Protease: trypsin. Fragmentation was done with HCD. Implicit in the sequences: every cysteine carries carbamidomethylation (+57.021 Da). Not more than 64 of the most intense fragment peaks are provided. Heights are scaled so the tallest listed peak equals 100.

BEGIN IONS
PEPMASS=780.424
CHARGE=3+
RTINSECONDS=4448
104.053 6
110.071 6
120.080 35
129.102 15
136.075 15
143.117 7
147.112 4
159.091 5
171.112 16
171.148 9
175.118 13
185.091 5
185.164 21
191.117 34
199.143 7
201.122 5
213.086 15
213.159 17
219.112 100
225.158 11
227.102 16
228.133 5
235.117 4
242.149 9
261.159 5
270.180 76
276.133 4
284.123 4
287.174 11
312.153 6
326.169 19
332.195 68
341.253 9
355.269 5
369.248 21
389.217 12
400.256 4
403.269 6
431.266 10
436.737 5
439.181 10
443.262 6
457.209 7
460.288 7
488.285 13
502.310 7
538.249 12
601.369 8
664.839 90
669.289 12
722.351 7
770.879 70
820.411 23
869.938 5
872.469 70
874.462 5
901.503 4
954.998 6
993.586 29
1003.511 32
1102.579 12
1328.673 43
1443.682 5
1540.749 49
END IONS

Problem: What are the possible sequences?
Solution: AFLVGIVVPDPEVMPSWAQKR (prob. 99%)

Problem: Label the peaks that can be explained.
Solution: 104.053: immonium M, 120.080: immonium F, 143.117: int(GI-CO), 159.091: immonium W, 171.112: int(GI), 171.148: int(VV-CO), 175.118: y1, 185.091: int(PS), 185.164: int(LV-CO), 191.117: a2, 199.143: int(VV), 213.086: int(PD), 213.159: int(LV), 219.112: b2, 227.102: int(PE), 261.159: int(FL), 270.180: int(LVG), 312.153: int(VPD), 326.169: int(PEV), 332.195: b3, 369.248: int(VGIV), 403.269: a4, 431.266: b4, 436.737: y7^2, 439.181: int(PDPE), 457.209: int(PEVM), 460.288: a5, 488.285: b5, 502.310: y4, 538.249: int(PDPEV), 601.369: b6, 664.839: y11^2, 669.289: int(PDPEVM), 722.351: y12^2, 770.879: y13^2, 820.411: y14^2, 869.938: y15^2, 872.469: y7, 954.998: y17^2, 1003.511: y8, 1102.579: y9, 1328.673: y11, 1540.749: y13

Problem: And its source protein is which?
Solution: Long-chain-fatty-acid--CoA ligase 6 (ACSL6, Q9UKU0), residues 595 to 615.

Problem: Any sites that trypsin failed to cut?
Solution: Missed cleavage count: 1; located after K20.